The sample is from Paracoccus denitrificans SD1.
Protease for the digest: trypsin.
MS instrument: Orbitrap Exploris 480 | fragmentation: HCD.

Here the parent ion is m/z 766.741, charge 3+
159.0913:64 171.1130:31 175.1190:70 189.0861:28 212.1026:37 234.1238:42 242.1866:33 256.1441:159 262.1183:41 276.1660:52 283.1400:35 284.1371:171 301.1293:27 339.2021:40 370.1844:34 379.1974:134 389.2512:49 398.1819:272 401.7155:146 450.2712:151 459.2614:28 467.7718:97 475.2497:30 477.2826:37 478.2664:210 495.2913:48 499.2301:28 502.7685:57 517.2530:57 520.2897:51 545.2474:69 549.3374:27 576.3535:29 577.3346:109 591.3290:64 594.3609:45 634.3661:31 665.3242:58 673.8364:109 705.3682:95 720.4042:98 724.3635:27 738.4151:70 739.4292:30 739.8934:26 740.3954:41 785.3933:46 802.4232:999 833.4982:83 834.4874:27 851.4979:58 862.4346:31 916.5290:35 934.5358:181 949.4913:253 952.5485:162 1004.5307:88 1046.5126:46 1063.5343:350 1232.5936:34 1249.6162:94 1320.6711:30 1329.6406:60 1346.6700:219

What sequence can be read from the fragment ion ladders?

Given a precursor m/z of 766.741 and a charge of 3+, the neutral mass equals 2297.201 Da.

With water plus a proton (19.018) as the starting point, the y ladder from the C-terminus reads:
y1 175.1190: +156.1012 = R
y2 276.1660: +101.0470 = T
y3 389.2512: +113.0852 = L/I
y4 520.2897: +131.0385 = M
y5 591.3290: +71.0393 = A
y6 705.3682: +114.0392 = N
y7 802.4232: +97.0550 = P
y8 949.4913: +147.0681 = F
y9 1063.5343: +114.0430 = N
y10 1249.6162: +186.0819 = W
y11 1346.6700: +97.0538 = P
Difference between MH+ and the last y ion: 951.54 = a stretch of undetermined residues

With a proton (1.007) as the starting point, the b ladder from the N-terminus reads:
b ion 339.2021: +338.1948 = a stretch of undetermined residues
b ion 495.2913: +156.0892 = maybe R, or G + V; order not shown
b ion 594.3609: +99.0696 = V
b ion 738.4151: +144.0542 = maybe G + S; order not shown
b ion 851.4979: +113.0828 = L/I
b ion 952.5485: +101.0506 = T

From these steps alone: {338.1948}{156.0892}V{144.0542}LTPWNFPNAMLTR. Mass does not tell L from I, so L stands for either.

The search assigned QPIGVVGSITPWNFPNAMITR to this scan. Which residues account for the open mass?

338.1948 = QPI (calculated 338.195)
156.0892 = GV (calculated 156.090)
144.0542 = GS (calculated 144.053)
Its calculated mass is 2297.199 Da, and the precursor gives 2297.201.

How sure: near certain, 99%
Fragment ions: 175.1190 [y1]; 276.1660 [y2]; 389.2512 [y3]; 520.2897 [y4]; 591.3290 [y5]; 705.3682 [y6]; 802.4232 [y7]; 401.7155 [y7++]; 949.4913 [y8]; 475.2497 [y8++]; 1063.5343 [y9]; 1249.6162 [y10]; 1346.6700 [y11]; 673.8364 [y11++]; 724.3635 [y12++]; 339.2021 [b3]; 495.2913 [b5]; 594.3609 [b6]; 738.4151 [b8]; 851.4979 [b9]; 952.5485 [b10]; 785.3933 [y7-NH3]; 1046.5126 [y9-NH3]; 1232.5936 [y10-NH3]; 1329.6406 [y11-NH3]; 665.3242 [y11-NH3++]; 379.1974 [b4-NH3]; 477.2826 [b5-H2O]; 478.2664 [b5-NH3]; 576.3535 [b6-H2O]; 577.3346 [b6-NH3]; 720.4042 [b8-H2O]; 934.5358 [b10-H2O]; 171.1130 [int IG]; 212.1026 [int PN]; 234.1238 [int NF-CO]; 256.1441 [int PW-CO]; 262.1183 [int NF]; 283.1400 [int PNA]; 284.1371 [int PW]; 301.1293 [int WN]; 398.1819 [int PWN]; 499.2301 [int TPWN]; 545.2474 [int PWNF]; 159.0913 [immonium W]